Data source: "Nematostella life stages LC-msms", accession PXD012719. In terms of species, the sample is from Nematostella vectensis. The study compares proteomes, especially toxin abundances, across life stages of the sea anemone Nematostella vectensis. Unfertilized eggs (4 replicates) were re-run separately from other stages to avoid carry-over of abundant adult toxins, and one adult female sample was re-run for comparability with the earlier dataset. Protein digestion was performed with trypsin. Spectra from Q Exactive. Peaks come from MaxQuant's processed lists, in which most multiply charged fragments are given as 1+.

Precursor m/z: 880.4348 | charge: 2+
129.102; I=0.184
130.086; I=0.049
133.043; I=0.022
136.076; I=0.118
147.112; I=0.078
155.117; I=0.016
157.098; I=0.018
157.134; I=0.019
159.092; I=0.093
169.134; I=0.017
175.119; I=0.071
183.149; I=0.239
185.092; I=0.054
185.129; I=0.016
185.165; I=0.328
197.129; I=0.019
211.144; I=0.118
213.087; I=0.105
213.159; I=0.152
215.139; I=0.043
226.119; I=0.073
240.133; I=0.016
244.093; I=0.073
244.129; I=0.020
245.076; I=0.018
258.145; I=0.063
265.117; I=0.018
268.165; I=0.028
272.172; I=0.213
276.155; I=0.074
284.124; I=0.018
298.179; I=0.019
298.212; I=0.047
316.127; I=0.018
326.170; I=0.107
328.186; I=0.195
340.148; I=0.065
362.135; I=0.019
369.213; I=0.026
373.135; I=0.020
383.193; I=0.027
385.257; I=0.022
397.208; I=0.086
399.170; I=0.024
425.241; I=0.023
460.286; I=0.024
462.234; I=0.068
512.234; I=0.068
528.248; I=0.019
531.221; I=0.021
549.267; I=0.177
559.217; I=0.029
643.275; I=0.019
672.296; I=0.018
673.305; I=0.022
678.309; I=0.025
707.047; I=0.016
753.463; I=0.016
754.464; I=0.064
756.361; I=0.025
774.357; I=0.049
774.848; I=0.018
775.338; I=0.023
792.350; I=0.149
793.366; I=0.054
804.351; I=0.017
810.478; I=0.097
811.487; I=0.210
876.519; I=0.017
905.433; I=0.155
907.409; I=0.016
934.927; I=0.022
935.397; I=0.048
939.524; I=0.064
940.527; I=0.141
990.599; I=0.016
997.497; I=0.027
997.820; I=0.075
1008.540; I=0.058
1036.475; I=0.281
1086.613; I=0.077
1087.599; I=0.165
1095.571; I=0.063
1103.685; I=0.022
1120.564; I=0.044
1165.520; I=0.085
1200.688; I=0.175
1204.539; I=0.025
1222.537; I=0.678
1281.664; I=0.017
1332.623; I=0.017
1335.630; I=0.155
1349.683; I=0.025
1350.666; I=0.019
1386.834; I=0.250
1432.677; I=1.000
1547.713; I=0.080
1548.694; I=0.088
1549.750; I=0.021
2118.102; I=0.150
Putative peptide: LVDPLGEMLNESWEK (0.99)
Modifications: none; Formula: C78H122N18O26S; Matched intensity: 60%; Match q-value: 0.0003; Protein: Phosphoacetylglucosamine mutase (NEMVEDRAFT_v1g242391, A7S2H7); Location: 77-91; Protein's organism: Nematostella vectensis; Order not fixed by the main ion series: L1-V2
Fragment assignments: 129.10 (y1-18), 130.09 (y1-17), 147.11 (y1), 159.09 (imm(W)), 183.15 (internal PL-28), 185.09 (internal DP-28), 185.17 (a2), 211.14 (internal PL), 213.09 (internal DP), 213.16 (b2), 244.09 (internal NE), 258.15 (y2-18), 268.17 (internal PLG), 276.16 (y2), 316.13 (internal WE), 326.17 (internal DPL), 328.19 (b3), 383.19 (internal DPLG), 397.21 (internal PLGE), 425.24 (b4), 462.23 (y3), 528.25 (internal PLGEM), 549.27 (y4), 678.31 (y5), 774.36 (y13(2+)), 792.35 (y6), 905.43 (y7), 1036.48 (y8), 1165.52 (y9), 1204.54 (y10-18), 1222.54 (y10), 1335.63 (y11), 1432.68 (y12), 1547.71 (y13)